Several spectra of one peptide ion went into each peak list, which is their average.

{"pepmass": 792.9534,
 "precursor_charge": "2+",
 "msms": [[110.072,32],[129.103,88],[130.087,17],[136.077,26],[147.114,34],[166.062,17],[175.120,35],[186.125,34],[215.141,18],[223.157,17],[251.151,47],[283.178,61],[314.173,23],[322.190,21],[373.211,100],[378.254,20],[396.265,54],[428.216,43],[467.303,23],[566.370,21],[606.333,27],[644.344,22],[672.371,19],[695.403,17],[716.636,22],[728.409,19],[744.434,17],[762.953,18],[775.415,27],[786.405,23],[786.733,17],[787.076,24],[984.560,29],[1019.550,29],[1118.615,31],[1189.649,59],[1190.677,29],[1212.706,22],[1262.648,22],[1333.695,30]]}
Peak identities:
* 147.11 = y1
* 373.21 = y3
* 1019.55 = y9
* 1118.62 = y10
* 1189.65 = y11
* 744.43 = y14++
* 283.18 = b3
* 396.27 = b4
* 467.30 = b5
* 566.37 = b6
* 695.40 = b7
* 1212.71 = b12
* 129.10 = y1-H2O
* 130.09 = y1-NH3
* 378.25 = b4-H2O
* 186.13 = int(GK)
* 136.08 = imm(Y)
Proposed peptide: PGKIAVEVAYALPEK (99%)
Share of listed intensity explained: 53%
Bonds covered: 8 of 14
Organism: Escherichia coli
Order taken from the database: G2-K3, V8-L12, P13-E14

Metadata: The sample is from Escherichia coli. Ions fragmented via HCD.